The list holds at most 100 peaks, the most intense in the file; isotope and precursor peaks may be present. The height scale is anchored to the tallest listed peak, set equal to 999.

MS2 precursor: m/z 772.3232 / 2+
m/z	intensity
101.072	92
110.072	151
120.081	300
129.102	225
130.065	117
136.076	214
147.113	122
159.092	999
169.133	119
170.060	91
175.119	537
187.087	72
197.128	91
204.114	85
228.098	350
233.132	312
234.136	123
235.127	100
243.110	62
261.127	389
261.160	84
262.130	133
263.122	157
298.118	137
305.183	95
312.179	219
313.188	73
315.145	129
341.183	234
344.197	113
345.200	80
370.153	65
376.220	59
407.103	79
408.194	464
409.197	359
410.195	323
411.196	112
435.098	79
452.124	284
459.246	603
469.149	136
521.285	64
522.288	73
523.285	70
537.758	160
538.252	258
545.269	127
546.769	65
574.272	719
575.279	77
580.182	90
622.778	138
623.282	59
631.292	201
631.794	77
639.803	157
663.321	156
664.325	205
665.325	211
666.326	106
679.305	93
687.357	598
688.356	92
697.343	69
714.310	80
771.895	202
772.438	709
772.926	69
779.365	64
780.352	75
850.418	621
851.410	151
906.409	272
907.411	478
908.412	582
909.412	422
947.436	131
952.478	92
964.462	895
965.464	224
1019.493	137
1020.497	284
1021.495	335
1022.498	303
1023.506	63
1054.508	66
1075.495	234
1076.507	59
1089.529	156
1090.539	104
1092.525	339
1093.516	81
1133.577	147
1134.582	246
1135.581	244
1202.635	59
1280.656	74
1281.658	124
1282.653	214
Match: NC[Trioxidation]WQNYLDFHR
How sure: highly likely
Modifications: trioxidation on C2
Formula: C67H90N20O21S
Monoisotopic mass: 1542.6310 Da
Share of listed intensity explained: 42%
Peaks accounted for: 175.12: y1 +R; 312.18: y2 +H; 459.25: y3 +F; 574.27: y4 +D; 687.36: y5 +L; 850.42: y6 +Y; 964.46: y7 +N; 1092.53: y8 +Q; 546.77: y8++; 639.80: y9++ +W; 452.12: b3 +NC[Trioxidation]W; 580.18: b4 +Q; 947.44: y7-NH3; 1075.50: y8-NH3; 537.76: y8-H2O++; 538.25: y8-NH3++; 631.29: y9-NH3++; 435.10: b3-NH3; 243.11: internal QN; 315.15: internal WQ; 101.07: imm Q; 110.07: imm H; 120.08: imm F; 136.08: imm Y; 159.09: imm W; 575.28: y4 iso1; 631.79: y9-NH3++ iso1; 688.36: y5 iso1; 965.46: y7 iso1; 1076.51: y8-NH3 iso1

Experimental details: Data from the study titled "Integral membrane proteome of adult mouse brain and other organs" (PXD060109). Origin (species): Mus musculus. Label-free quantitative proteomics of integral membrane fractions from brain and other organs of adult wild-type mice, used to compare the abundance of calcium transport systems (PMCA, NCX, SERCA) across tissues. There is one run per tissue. Sample conditions: genotype: wild type; material: kidney; extract: integral membrane fraction (carbonate-extracted); time: adult. The protease here was trypsin.